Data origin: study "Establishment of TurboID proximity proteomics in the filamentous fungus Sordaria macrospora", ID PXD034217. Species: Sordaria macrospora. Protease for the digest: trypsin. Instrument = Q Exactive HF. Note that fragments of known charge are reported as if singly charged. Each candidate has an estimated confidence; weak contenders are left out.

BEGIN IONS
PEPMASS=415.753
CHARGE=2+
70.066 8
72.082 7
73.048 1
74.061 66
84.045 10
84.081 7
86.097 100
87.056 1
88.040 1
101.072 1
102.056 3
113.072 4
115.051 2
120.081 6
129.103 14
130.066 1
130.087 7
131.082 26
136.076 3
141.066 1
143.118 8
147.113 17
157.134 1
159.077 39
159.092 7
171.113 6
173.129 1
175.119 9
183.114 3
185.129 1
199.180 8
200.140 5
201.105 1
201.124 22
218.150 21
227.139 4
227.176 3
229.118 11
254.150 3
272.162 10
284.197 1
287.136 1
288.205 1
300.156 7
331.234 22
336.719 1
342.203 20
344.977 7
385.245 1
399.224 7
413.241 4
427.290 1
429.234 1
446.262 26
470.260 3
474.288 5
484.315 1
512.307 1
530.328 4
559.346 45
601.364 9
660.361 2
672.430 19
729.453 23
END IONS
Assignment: TGLLDLAK
Certainty: high, 99%
Modified residues: none
Formula: C37H67N9O12
Calculated monoisotopic mass: 829.4909 Da
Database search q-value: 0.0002
Precursor neutral mass: 829.491 Da
Stretches of unproven order: none
Fragment matches:
147.113 → y1+
218.150 → y2+
331.234 → y3+
446.262 → y4+
559.346 → y5+
672.430 → y6+
336.719 → y6++
729.453 → y7+
159.077 → b2+
272.162 → b3+
385.245 → b4+
129.103 → y1-H2O+
130.087 → y1-NH3+
200.140 → y2-H2O+
201.124 → y2-NH3+
429.234 → y4-NH3+
141.066 → b2-H2O+
254.150 → b3-H2O+
74.061 → a1+
131.082 → a2+
143.118 → internal GL-CO
157.134 → internal LA-CO
171.113 → internal GL
185.129 → internal LA
199.180 → internal LL-CO
227.176 → internal LL
229.118 → internal LD
284.197 → internal GLL
300.156 → internal DLA
342.203 → internal LLD
399.224 → internal GLLD
413.241 → internal LDLA
84.081 → imm(K-NH3)
86.097 → imm(L/I)
88.040 → imm(D)